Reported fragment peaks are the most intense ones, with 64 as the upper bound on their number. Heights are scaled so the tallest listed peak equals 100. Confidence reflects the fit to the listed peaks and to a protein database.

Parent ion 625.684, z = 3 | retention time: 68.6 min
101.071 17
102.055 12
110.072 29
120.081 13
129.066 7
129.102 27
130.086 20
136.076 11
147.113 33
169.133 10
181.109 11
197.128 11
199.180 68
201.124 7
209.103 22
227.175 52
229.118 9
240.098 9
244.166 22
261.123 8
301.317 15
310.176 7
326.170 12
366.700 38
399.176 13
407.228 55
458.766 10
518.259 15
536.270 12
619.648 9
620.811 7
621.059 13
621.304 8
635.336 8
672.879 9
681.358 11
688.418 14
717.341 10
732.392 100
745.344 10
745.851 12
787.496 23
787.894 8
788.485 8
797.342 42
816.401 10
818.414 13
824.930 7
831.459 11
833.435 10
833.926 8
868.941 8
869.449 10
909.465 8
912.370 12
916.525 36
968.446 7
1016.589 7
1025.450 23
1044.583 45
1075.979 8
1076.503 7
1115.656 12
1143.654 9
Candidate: ILYRAAVEQVPVEPYK
Confidence: secure
PTMs: none | Elemental formula: C88H139N21O24 | Theoretical neutral mass: 1874.0302 Da | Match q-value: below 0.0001 | From protein: 2-oxoisovalerate dehydrogenase subunit beta, mitochondrial (Bckdhb, Q6P3A8) | Protein positions: 240-255
Peak identities:
y6 732.392
a2 199.180
y3 407.228
b2 227.175
b9 1044.583
y6 2+ 366.700
b8 916.525
y1 147.113
y1-H2O 129.102
y1-NH3 130.086
Q immonium 101.071
y4-H2O 518.259
b6 688.418
internal PVE 326.170
y4 536.270
E immonium 102.055
a10 1115.656
internal VP 197.128
Y immonium 136.076
y7 831.459
internal VP-CO 169.133
b8 2+ 458.766
b10 1143.654
internal VE 229.118
internal PY 261.123
y5 635.336
y14 2+ 824.930
y2 310.176
internal VE-CO 201.124
a9 1016.589

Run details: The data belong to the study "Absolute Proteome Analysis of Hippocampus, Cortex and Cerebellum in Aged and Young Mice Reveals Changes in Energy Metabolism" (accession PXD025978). The sample was taken from Mus musculus. Sample details: strain: C57BL/10J; extract: SDS lysate, MED FASP LysC and trypsin digest. The sample was digested using trypsin. Acquisition: HCD on Q Exactive HF.